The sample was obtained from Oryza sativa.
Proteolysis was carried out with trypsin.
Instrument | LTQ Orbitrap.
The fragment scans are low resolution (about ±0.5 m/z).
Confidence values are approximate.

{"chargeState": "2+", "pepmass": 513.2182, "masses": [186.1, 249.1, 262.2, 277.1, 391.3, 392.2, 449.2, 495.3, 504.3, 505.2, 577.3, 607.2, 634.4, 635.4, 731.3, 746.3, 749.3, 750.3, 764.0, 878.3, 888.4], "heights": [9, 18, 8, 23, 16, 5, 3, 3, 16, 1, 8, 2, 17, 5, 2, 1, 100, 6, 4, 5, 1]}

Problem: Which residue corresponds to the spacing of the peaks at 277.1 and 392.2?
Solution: The interval measures 115.1 and matches aspartate (D), residue mass 115.0.

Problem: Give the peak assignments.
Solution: {"y2+ +SR": 262.2, "y3+ +E": 391.3, "y4+ +W": 577.3, "y5+ +G": 634.4, "y6+ +D": 749.3, "y7+ +E": 878.3, "b2+ +FE": 277.1, "b3+ +D": 392.2, "b4+ +G": 449.2, "y6-H2O+": 731.3, "b6-H2O+": 746.3, "a2+": 249.1, "parent-H2O++": 504.3, "y6+ iso1": 750.3}

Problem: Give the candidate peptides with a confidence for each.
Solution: FEDGWESR (confident, 99%)

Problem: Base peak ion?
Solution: The annotation at m/z 749.3 is y6+, which stands for the last 6 residues (DGWESR), charge 1+.

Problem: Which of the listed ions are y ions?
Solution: y2, y3, y4, y5, y6 and y7.

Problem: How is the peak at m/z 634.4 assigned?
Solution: The identity of the m/z 634.4 peak is y5+: the last 5 residues (GWESR), charge 1+.

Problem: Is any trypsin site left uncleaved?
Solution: Zero.